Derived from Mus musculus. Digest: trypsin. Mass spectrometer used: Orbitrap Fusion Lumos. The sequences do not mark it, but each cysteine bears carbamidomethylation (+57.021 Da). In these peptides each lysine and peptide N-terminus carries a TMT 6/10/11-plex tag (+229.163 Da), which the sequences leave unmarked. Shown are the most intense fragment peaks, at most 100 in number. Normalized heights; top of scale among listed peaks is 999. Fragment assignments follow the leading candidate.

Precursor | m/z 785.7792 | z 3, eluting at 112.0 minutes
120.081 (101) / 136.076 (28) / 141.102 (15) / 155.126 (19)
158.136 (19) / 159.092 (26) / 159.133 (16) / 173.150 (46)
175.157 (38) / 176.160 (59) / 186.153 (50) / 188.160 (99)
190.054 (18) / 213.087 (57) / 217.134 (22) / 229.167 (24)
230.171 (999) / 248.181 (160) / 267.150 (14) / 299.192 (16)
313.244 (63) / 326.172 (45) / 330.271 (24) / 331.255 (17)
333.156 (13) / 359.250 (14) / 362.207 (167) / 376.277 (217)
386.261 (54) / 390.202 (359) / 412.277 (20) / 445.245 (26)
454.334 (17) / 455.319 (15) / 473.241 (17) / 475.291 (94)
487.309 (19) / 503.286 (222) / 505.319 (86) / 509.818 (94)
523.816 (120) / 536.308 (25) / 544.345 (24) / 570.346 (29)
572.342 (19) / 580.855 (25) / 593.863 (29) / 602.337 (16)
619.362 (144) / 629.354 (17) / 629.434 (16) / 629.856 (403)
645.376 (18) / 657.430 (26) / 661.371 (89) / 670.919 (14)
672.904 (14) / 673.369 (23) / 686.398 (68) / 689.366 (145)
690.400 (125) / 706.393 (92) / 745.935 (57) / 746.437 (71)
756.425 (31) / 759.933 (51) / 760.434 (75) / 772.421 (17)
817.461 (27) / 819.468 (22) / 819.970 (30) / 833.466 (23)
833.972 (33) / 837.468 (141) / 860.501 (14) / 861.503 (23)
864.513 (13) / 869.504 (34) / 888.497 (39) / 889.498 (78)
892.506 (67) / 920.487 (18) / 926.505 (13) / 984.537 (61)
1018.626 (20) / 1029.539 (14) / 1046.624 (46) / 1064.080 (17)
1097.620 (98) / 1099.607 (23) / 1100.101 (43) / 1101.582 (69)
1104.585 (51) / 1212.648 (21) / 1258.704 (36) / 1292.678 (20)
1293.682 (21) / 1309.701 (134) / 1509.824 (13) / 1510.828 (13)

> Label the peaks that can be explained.
120.081 F immonium | 159.092 W immonium | 213.087 PD internal | 230.171 intact tag | 326.172 PDL internal | 333.156 FAN internal | 359.250 y1-NH3 | 362.207 a1 | 376.277 y1 | 390.202 b1 | 455.319 KP internal | 473.241 PDLF internal | 475.291 a2 | 487.309 y2-H2O | 503.286 b2 | 505.319 y2 | 523.816 b4++ | 544.345 WK internal | 570.346 KPD internal | 572.342 b5++ | 602.337 y3-NH3 | 619.362 y3 | 629.856 b6++ | 657.430 LWK internal | 661.371 a3 | 673.369 y4-NH3 | 686.398 b7++ | 689.366 b3 | 690.400 y4 | 756.425 WKPD internal | 759.933 b8++ | 760.434 b8++ isotope | 833.466 b9++ | 833.972 b9++ isotope | 837.468 y5 | 984.537 y6 | 1018.626 a4 | 1046.624 b4 | 1097.620 y7 | 1212.648 y8 | 1258.704 b6 | 1292.678 y9-NH3 | 1293.682 y9-NH3 isotope | 1309.701 y9

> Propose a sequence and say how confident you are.
1) CLWKPDLFFANEK - very high

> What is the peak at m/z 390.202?
The peak at m/z 390.202 belongs to b1, i.e. the first residue (C), charge 1+.

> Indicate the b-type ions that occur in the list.
b1, b2, b3, b4, b5, b6, b7, b8 and b9.